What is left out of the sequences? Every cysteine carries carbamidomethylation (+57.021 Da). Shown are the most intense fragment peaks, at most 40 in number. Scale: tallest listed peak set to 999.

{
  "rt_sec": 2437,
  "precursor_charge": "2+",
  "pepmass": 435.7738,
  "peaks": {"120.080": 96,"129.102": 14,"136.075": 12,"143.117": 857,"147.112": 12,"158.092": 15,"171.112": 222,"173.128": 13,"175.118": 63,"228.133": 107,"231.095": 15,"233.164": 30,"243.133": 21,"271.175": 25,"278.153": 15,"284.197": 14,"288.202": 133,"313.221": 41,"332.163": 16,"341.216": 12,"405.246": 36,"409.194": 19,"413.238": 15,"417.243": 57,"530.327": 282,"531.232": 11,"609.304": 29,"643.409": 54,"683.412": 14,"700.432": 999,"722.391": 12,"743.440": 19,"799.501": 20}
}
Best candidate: AVGILEIR - very high, 99%
Modified residues: none; Chemical formula: C39H71N11O11; Mass error: -0.5 ppm; Intensity explained: 89%; Bond coverage: 7 of 7; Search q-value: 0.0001; Organism: Caenorhabditis elegans; Precursor neutral mass: 869.533 Da; Order not shown by the fragments: none
Peaks accounted for: y1 175.118; y2 288.202; y3 417.243; y4 530.327; y5 643.409; y6 700.432; y7 799.501; b2 171.112; b3 228.133; b4 341.216; y1-NH3 158.092; y2-NH3 271.175; a2 143.117; a4 313.221; internal LE 243.133; internal GIL 284.197; internal GILE 413.238

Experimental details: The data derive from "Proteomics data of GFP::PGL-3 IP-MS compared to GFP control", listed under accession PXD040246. Species of origin: Caenorhabditis elegans. Experimental condition: material: embryos; treatment: heat stress (26 °C); extract: GFP-Trap immunoprecipitation. Protease: trypsin. How were the spectra acquired? On Orbitrap Exploris 480, using HCD.